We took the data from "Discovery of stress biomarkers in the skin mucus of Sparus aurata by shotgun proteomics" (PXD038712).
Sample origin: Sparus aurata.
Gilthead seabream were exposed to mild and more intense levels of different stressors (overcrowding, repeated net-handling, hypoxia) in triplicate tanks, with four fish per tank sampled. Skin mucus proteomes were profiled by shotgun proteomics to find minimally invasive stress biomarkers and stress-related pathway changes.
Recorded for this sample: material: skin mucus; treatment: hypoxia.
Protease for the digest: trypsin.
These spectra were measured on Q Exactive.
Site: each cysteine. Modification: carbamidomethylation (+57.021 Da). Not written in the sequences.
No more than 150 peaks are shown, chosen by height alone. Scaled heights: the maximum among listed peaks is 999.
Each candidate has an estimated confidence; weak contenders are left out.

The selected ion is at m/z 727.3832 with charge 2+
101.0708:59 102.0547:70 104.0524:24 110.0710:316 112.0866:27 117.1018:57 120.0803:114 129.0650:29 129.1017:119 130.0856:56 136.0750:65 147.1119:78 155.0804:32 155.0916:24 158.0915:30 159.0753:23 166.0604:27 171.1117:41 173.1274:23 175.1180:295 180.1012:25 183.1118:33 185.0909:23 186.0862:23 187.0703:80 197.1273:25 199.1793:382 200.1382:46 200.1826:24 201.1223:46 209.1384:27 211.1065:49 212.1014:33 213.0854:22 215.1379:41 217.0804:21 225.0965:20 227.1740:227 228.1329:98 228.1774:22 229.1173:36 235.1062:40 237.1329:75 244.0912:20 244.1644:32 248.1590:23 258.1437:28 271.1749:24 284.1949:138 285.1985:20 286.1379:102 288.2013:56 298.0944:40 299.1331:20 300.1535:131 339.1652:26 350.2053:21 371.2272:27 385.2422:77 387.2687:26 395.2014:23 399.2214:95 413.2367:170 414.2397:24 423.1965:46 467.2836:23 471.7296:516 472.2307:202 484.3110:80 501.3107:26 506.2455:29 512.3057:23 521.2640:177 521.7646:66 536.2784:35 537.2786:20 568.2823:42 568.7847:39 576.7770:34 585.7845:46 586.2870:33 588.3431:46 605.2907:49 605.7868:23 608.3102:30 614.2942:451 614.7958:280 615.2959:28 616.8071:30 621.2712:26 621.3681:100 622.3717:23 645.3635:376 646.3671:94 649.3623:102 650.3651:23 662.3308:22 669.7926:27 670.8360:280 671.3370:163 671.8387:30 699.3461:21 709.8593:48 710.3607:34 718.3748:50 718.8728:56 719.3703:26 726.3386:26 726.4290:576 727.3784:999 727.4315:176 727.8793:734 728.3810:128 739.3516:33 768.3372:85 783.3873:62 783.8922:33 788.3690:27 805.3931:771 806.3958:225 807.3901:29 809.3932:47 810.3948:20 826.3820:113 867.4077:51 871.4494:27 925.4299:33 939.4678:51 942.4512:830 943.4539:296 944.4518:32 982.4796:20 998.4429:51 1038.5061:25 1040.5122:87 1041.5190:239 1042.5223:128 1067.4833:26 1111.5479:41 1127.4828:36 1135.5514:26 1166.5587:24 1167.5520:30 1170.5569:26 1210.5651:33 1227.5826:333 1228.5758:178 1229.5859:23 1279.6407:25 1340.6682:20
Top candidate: LLGEVHCGSNVLR, 0.99
Chemical formula: C61H104N20O19S | Monoisotopic mass: 1452.7507 Da | Measured neutral mass: 1452.752 Da
Peaks accounted for:
y1 +R	175.12
y2 +L	288.20
y3 +V	387.27
y4 +N	501.31
y5 +S	588.34
y6 +G	645.36
y7 +C	805.39
y8 +H	942.45
y8++	471.73
y9 +V	1041.52
y9++	521.26
y10 +E	1170.56
y10++	585.78
y11 +G	1227.58
y11++	614.29
y12 +L	1340.67
y12++	670.84
b2 +LL	227.17
b3 +G	284.19
b4 +E	413.24
b5 +V	512.31
b6 +H	649.36
b7 +C	809.39
b10 +GSN	1067.48
b11 +V	1166.56
b12 +L	1279.64
y1-NH3	158.09
y2-NH3	271.17
y7-NH3	788.37
y8-NH3	925.43
y10-H2O++	576.78
y11-NH3	1210.57
y11-H2O++	605.29
a2	199.18
a4	385.24
a5	484.31
a6	621.37
precursor-H2O++	718.37
precursor++	727.38
internal GE-CO	159.08
internal LG	171.11
internal GE	187.07
internal EV-CO	201.12
internal VH-CO	209.14
internal EV-H2O	211.11
internal EV	229.12
internal VH	237.13
internal GEV	286.14
internal HC	298.09
internal LGE	300.15
internal LGEV	399.22
internal GEVH	423.20
Imm-E	102.05
Imm-H	110.07
Imm-R-NH3	112.09
a2 13C	200.18
b2 13C	228.18
b3 13C	285.20
b4 13C	414.24
y8++ 13C	472.23
y9++ 13C	521.76
y10++ 13C	586.29
y11-H2O++ 13C	605.79
y11++ 13C	614.80
y11++ 13C2	615.30
a6 13C	622.37
y6 13C	646.37
b6 13C	650.37
y12++ 13C	671.34
y12++ 13C2	671.84
precursor-H2O++ 13C	718.87
precursor-H2O++ 13C2	719.37
precursor++ 13C	727.88
precursor++ 13C2	728.38
y7 13C	806.40
b7 13C	810.39
y8 13C	943.45
y8 13C2	944.45
y9 13C	1042.52
b11 13C	1167.55
y11 13C	1228.58
y11 13C2	1229.59